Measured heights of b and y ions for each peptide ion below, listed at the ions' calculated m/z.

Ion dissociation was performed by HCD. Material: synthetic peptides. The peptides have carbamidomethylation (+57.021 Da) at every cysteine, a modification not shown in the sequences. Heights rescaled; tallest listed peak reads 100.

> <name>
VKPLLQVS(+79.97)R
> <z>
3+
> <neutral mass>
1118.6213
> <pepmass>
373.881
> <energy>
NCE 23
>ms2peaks
438.307[100%] = b4
228.171[87%] = b2
510.784[73%] = y8++
276.199[51%] = b5++
446.736[49%] = y7++
340.229[42%] = b6++
221.096[41%] = y3++
441.186[41%] = y3
551.392[41%] = b5
342.117[40%] = y2
569.244[38%] = y4
175.119[36%] = y1
285.126[36%] = y4++
679.450[21%] = b6
682.328[19%] = y5
341.668[16%] = y5++
219.657[5%] = b4++

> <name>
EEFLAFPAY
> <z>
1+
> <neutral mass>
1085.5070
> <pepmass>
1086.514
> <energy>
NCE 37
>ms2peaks
259.092[100%] = b2
406.161[81%] = b3
350.171[55%] = y3
253.118[19%] = y2
497.239[9%] = y4
182.081[8%] = y1
519.245[7%] = b4
590.282[3%] = b5

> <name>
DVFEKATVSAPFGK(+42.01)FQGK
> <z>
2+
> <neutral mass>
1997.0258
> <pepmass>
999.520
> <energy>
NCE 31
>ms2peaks
950.509[100%] = y8
1108.579[72%] = y10
1308.695[36%] = y12
690.346[34%] = b6
1021.547[32%] = y9
362.171[29%] = b3
1379.732[29%] = y13
479.261[26%] = y4
706.388[26%] = y6
215.103[21%] = b2
491.214[20%] = b4
619.309[19%] = b5
1207.647[19%] = y11
754.417[18%] = y14++
204.134[16%] = y2
332.193[8%] = y3
1507.827[8%] = y14

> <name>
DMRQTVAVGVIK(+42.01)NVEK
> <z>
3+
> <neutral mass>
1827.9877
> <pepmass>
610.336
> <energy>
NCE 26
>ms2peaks
928.546[100%] = y8
772.456[87%] = y6
802.388[86%] = b7
659.372[62%] = y5
958.477[54%] = b9
386.732[33%] = y6++
901.456[33%] = b8
731.350[27%] = b6
1057.546[27%] = b10
401.697[26%] = b7++
871.525[25%] = y7
479.742[23%] = b9++
489.267[23%] = y4
1027.615[16%] = y9
514.311[13%] = y9++
632.282[13%] = b5
147.113[11%] = y1
436.266[11%] = y7++
1098.652[11%] = y10
366.179[9%] = b6++
276.155[8%] = y2
451.232[8%] = b8++
529.277[8%] = b10++
777.427[8%] = b14++
464.777[7%] = y8++
316.645[5%] = b5++
1170.630[4%] = b11
375.224[3%] = y3
791.967[2%] = y14++
549.830[1%] = y10++

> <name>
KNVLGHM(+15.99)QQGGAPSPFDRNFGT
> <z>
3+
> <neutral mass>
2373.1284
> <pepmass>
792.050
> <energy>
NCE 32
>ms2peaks
1137.532[100%] = y10
953.448[77%] = y8
477.227[53%] = y8++
569.270[39%] = y10++
583.790[35%] = b11++
619.309[35%] = b12++
1040.480[30%] = y9
594.299[23%] = y5
709.326[17%] = y6
649.378[15%] = b6
1237.611[15%] = b12
325.193[14%] = b6++
120.066[13%] = y1
398.710[13%] = b7++
526.769[13%] = b9++
856.395[13%] = y7
342.214[12%] = b3
1322.612[12%] = y13
455.298[10%] = b4
1265.591[9%] = y12
243.145[8%] = b2
462.740[8%] = b8++
555.280[8%] = b10++
1123.524[6%] = y21++
177.087[5%] = y2
520.743[5%] = y9++
796.413[5%] = b7
1208.569[5%] = y11
512.319[4%] = b5
604.788[4%] = y11++

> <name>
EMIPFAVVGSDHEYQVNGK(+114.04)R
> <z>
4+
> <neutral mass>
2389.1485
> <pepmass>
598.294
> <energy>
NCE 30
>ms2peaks
801.885[100%] = y13++
752.350[93%] = y12++
886.937[81%] = y15++
588.321[70%] = y4
261.090[65%] = b2
978.512[43%] = y7
851.419[40%] = y14++
687.390[36%] = y5
474.278[32%] = y3
960.472[31%] = y16++
175.119[29%] = y1
815.448[23%] = y6
1107.554[21%] = y8
622.810[16%] = y9++
723.840[16%] = y11++
618.296[11%] = b5
417.257[10%] = y2
673.001[9%] = y17+++
680.324[8%] = y10++
374.174[6%] = b3
471.227[6%] = b4
754.376[6%] = y19+++

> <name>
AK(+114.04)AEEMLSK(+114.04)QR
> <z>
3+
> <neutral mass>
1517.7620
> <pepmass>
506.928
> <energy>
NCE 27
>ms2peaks
632.347[100%] = y4
774.345[48%] = b6
643.305[36%] = b5
745.432[27%] = y5
545.315[22%] = y3
303.178[16%] = y2
316.677[13%] = y4++
373.219[11%] = y5++
887.429[7%] = b7
314.182[6%] = b2
603.301[6%] = y9++
175.119[5%] = y1
514.262[4%] = b4
876.472[4%] = y6
438.740[3%] = y6++
273.161[2%] = y3++
322.156[2%] = b5++
385.219[2%] = b3
387.676[2%] = b6++
487.734[2%] = b8++
503.261[2%] = y7++
724.370[2%] = y10++
444.218[1%] = b7++
567.782[1%] = y8++
974.461[1%] = b8
1005.515[1%] = y7

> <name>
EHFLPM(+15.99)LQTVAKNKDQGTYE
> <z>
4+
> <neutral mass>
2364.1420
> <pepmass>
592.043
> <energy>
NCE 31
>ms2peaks
148.060[100%] = y1
527.261[92%] = b4
677.336[58%] = y12++
414.177[51%] = b3
386.178[49%] = b6++
312.661[48%] = b5++
771.349[47%] = b6
311.124[45%] = y2
267.109[44%] = b2
741.365[26%] = y13++
797.907[25%] = y14++
624.314[22%] = b5
613.637[13%] = y16+++
884.433[13%] = b7
577.278[12%] = y10++
626.812[12%] = y11++
442.720[10%] = b7++
557.273[8%] = b9++
954.416[7%] = y8
1153.548[7%] = y10
1082.511[5%] = y9
597.251[4%] = y5
506.750[3%] = b8++
541.759[3%] = y9++
1012.492[3%] = b8
412.171[2%] = y3
469.193[2%] = y4
532.274[2%] = y14+++
642.326[2%] = b11++

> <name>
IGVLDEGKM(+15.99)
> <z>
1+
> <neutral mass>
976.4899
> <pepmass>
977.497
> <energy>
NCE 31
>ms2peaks
351.170[100%] = y3
480.212[72%] = y4
812.451[71%] = b8
270.181[69%] = b3
595.239[67%] = y5
294.148[51%] = y2
708.323[42%] = y6
498.292[41%] = b5
684.356[29%] = b7
166.053[27%] = y1
627.335[26%] = b6
807.392[16%] = y7
864.413[16%] = y8
383.265[14%] = b4
171.113[10%] = b2

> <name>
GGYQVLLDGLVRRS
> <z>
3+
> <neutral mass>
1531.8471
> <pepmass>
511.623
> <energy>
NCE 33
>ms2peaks
564.348[100%] = y10++
514.814[82%] = y9++
344.217[56%] = y6++
628.378[53%] = y11++
458.272[22%] = y8++
278.114[10%] = b3
401.730[7%] = y7++
709.909[7%] = y12++
406.172[5%] = b4
687.426[5%] = y6
106.050[3%] = y1
115.050[2%] = b2
505.241[2%] = b5
738.420[2%] = y13++
262.151[1%] = y2

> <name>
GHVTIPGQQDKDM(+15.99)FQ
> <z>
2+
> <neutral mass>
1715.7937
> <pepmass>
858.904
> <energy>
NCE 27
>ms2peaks
1209.521[100%] = y10
294.156[36%] = b3
508.288[36%] = b5
195.088[35%] = b2
395.204[30%] = b4
1423.652[13%] = y12
785.870[8%] = b14++
1322.604[6%] = y11
684.302[5%] = y5
1522.721[5%] = y13
147.076[4%] = y1
712.330[4%] = y12++
1112.468[4%] = y9
799.329[3%] = y6
441.180[2%] = y3
927.388[2%] = y7
1276.628[2%] = b12
638.818[1%] = b12++
790.421[1%] = b8
830.393[1%] = y14++
918.479[1%] = b9

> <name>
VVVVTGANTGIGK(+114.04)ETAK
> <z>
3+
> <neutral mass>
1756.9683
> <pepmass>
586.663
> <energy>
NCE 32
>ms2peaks
199.144[100%] = b2
747.400[64%] = y6
917.505[48%] = y8
681.355[30%] = y13++
1018.553[28%] = y9
298.213[23%] = b3
1132.596[20%] = y10
860.484[15%] = y7
1260.654[13%] = y12
1361.702[13%] = y13
730.889[12%] = y14++
448.240[11%] = y4
319.198[9%] = y3
147.113[8%] = y1
218.150[8%] = y2
630.831[8%] = y12++
690.378[8%] = y5
780.423[7%] = y15++
566.801[5%] = y10++
1203.633[5%] = y11
602.320[4%] = y11++
509.780[3%] = y9++
397.281[2%] = b4
430.745[2%] = y7++
345.693[1%] = y5++

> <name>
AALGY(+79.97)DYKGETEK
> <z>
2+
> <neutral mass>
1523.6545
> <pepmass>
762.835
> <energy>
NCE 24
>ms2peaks
691.797[100%] = y11++
635.255[53%] = y10++
1269.504[27%] = y10
563.267[20%] = y5
727.316[18%] = y12++
377.203[10%] = y3
854.425[9%] = y7
1378.556[9%] = b12
606.745[8%] = y9++
671.244[8%] = b6
962.402[8%] = b8
969.452[8%] = y8
147.113[7%] = y1
691.362[7%] = y6
1148.466[7%] = b10
1212.482[7%] = y9
556.217[6%] = b5
256.166[5%] = b3
834.307[5%] = b7
1382.588[5%] = y11
276.155[4%] = y2
313.187[3%] = b4
143.081[2%] = b2
1249.514[2%] = b11